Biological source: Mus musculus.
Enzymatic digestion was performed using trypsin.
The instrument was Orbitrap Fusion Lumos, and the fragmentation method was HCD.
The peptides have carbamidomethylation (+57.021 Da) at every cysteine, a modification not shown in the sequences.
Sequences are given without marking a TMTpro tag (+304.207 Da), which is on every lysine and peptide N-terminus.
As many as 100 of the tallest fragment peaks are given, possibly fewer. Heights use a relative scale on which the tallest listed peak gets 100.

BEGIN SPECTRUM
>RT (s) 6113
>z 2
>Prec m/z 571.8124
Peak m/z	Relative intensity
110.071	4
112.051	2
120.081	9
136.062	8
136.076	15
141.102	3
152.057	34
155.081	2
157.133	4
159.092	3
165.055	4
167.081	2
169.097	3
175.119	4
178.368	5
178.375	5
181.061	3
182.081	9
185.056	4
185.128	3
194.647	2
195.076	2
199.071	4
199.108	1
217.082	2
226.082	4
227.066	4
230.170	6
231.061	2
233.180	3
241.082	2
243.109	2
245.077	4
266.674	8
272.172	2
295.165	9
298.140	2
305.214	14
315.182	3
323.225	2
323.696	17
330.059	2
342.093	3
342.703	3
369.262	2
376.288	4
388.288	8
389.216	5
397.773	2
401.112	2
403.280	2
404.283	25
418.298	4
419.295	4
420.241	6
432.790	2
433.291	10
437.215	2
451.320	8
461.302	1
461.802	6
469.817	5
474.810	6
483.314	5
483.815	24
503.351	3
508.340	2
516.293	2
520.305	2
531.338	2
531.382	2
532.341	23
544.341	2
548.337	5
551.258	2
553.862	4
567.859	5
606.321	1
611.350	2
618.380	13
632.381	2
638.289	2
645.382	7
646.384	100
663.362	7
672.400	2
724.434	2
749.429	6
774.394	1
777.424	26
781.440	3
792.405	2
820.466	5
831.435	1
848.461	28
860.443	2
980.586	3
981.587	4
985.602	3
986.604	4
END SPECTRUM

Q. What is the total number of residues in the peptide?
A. The peptide is 7 residues long.

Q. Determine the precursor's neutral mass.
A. 1141.610 Da [(m/z − 1.00728) × 2].

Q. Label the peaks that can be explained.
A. 182.081: y1 +Y, 295.165: y2 +L, 404.283: b1 +V, 532.341: b2 +Q, 646.384: b3 +N, 777.424: b4 +M, 848.461: b5 +A, 831.435: b5-NH3, 376.288: a1, 749.429: a4, 820.466: a5, 136.076: imm(Y), 305.214: intact tag

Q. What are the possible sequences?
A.
1) VQNMALY | 98%

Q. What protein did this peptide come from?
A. Translocon-associated protein subunit delta (Ssr4, Q62186), residues 60 to 66.

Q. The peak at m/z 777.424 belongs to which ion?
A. Peak m/z 777.424 -> b4: the first 4 residues (VQNM), charge 1+.